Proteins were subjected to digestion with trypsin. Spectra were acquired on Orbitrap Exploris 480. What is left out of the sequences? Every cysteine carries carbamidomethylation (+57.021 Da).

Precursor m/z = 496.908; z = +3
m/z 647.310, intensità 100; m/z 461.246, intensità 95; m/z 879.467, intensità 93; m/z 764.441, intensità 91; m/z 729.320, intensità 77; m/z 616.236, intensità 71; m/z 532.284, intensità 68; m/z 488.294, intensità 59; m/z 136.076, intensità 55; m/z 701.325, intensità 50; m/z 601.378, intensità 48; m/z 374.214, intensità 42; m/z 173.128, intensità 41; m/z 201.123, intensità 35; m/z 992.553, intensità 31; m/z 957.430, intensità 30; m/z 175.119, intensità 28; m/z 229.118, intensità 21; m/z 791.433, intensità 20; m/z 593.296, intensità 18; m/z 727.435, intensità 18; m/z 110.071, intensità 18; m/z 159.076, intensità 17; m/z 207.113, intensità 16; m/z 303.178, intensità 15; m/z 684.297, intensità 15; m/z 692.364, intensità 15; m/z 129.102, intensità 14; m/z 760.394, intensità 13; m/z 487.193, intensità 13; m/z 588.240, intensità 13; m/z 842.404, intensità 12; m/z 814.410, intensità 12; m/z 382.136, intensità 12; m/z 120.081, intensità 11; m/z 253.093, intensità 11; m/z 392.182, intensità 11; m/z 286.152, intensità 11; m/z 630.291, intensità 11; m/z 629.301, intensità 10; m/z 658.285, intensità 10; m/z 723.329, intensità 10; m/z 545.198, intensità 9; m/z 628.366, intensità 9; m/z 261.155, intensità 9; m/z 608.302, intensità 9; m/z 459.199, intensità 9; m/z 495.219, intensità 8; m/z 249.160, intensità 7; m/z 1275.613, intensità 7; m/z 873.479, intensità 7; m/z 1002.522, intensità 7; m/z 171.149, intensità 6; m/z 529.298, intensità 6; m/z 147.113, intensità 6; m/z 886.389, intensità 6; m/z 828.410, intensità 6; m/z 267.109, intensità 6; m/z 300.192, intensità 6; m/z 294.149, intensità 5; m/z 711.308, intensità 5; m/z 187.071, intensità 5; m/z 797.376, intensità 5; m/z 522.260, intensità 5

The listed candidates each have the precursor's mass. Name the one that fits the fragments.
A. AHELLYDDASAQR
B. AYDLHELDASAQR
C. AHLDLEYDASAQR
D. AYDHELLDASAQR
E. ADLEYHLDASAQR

AYDHELLDASAQR, listed as D.

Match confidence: confident, 99%
Labelled peaks:
175.12: y1
303.18: y2
374.21: y3
461.25: y4
532.28: y5
647.31: y6
760.39: y7
873.48: y8
1002.52: y9
487.19: b4
616.24: b5
729.32: b6
842.40: b7
957.43: b8
286.15: y2-NH3
629.30: y6-H2O
711.31: b6-H2O
207.11: a2
459.20: a4
588.24: a5
701.33: a6
814.41: a7
159.08: AS internal
187.07: DA internal
229.12: LD internal
253.09: DH internal
267.11: HE internal
382.14: DHE internal
495.22: DHEL internal
545.20: YDHE internal
110.07: H immonium
136.08: Y immonium
Likely interfering peptide: TVVVAVEM(+15.99)K/2 at m/z 496.28, with y1 147.11, b2 201.12, y2 294.15, b3 300.19, y4 522.26, y5 593.30, y6 692.36, y7 791.43